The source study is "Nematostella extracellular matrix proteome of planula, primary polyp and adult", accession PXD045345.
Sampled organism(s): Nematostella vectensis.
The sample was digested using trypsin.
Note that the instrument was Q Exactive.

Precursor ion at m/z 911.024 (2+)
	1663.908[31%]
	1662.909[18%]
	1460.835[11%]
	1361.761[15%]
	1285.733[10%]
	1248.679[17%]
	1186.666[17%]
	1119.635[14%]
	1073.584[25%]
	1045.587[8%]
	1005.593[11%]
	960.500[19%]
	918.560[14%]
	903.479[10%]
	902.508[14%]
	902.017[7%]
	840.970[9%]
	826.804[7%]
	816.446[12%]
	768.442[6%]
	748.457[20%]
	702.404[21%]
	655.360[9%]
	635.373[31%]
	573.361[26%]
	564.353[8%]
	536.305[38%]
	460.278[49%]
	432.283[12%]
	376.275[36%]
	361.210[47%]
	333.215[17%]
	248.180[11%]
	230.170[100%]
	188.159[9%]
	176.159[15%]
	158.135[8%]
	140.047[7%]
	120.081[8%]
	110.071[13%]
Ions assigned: {"intact tag": 230.170, "a1": 333.215, "b1": 361.210, "y1": 376.275, "a2": 432.283, "b2": 460.278, "y2": 536.305, "b3": 573.361, "y3": 635.373, "b4": 702.404, "y4": 748.457, "b5": 816.446, "precursor-H2O²⁺": 902.017, "precursor-NH3²⁺": 902.508, "b6": 903.479, "y6": 918.560, "b7": 960.500, "y7": 1005.593, "a8": 1045.587, "b8": 1073.584, "y8": 1119.635, "b9": 1186.666, "y9": 1248.679, "b10": 1285.733, "y10": 1361.761, "y11": 1460.835}
Shortlist:
#1 [+229.1629]-MVIENSGIIVC[+57.0215]K[+229.1629] (99%)
Modifications: a TMT 6/10/11-plex tag on the N-terminus, carbamidomethylation on C11 and a TMT 6/10/11-plex tag on K12 | Formula: C74[13C]8H143N17[15N]2O22S2 | Calculated mass: 1820.0306 Da | Intensity explained: 79% | Backbone bonds with an ion: 11 of 11 | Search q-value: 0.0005 | Source protein: Transcription elongation factor SPT5 (NEMVEDRAFT_v1g171618, A7SKK6) | Protein positions: 70-81 | Residues the ladder does not order: none